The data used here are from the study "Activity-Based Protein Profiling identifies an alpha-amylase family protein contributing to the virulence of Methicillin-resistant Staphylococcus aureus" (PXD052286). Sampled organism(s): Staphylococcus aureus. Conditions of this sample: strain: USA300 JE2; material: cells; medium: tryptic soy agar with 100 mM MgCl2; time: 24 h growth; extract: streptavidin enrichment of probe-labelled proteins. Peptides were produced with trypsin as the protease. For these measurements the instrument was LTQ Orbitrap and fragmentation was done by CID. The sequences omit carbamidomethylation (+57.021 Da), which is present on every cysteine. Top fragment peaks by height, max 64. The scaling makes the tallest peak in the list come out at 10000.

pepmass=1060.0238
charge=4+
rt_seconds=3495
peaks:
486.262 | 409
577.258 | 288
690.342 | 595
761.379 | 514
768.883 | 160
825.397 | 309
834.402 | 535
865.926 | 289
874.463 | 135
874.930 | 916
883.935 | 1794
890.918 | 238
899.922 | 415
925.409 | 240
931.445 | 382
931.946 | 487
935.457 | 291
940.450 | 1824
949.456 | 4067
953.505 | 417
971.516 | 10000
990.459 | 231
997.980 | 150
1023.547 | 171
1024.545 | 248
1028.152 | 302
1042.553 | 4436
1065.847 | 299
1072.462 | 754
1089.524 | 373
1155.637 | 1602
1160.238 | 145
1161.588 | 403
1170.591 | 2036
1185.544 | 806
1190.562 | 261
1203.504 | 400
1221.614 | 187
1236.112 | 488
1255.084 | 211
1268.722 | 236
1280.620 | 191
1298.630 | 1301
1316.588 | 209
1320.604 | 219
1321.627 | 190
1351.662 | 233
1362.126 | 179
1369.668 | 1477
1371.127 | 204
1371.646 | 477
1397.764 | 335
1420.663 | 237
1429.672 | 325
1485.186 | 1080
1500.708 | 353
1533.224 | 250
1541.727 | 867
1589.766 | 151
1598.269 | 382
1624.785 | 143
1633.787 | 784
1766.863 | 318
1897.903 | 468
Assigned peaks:
y9 2+	486.262
y5	577.258
y6	690.342
y7	761.379
b15 2+	768.883
b16-H2O 2+	825.397
b16 2+	834.402
y8	874.463
b17-H2O 2+	874.930
b17 2+	883.935
b18-H2O 2+	940.450
b18 2+	949.456
y9-H2O	953.505
y9	971.516
b19 2+	997.980
b10	1023.547
y10-H2O	1024.545
y10	1042.553
y11	1155.637
y22-H2O 2+	1161.588
y22 2+	1170.591
b23 2+	1190.562
y34 3+	1221.614
y23 2+	1236.112
b24 2+	1255.084
y12	1268.722
b25 2+	1320.604
b26-H2O 2+	1362.126
b26 2+	1371.127
y13	1397.764
b27 2+	1420.663
b28 2+	1485.186
b29-NH3 2+	1533.224
b29 2+	1541.727
b30-NH3 2+	1589.766
b30 2+	1598.269
b31-H2O 2+	1624.785
b31 2+	1633.787
b17	1766.863
b18	1897.903
Top candidate: TTDVTGVVHLPEGTEMVMPGDNVEMTVELIAPIAIEDGTR - very high
Mods: none; Theoretical neutral mass: 4236.0640 Da; Precursor error: +0.5 ppm; Backbone bonds with an ion: 20 of 39; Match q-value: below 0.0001; Protein: Elongation factor Tu (tuf, P64028); Neutral mass: 4236.066 Da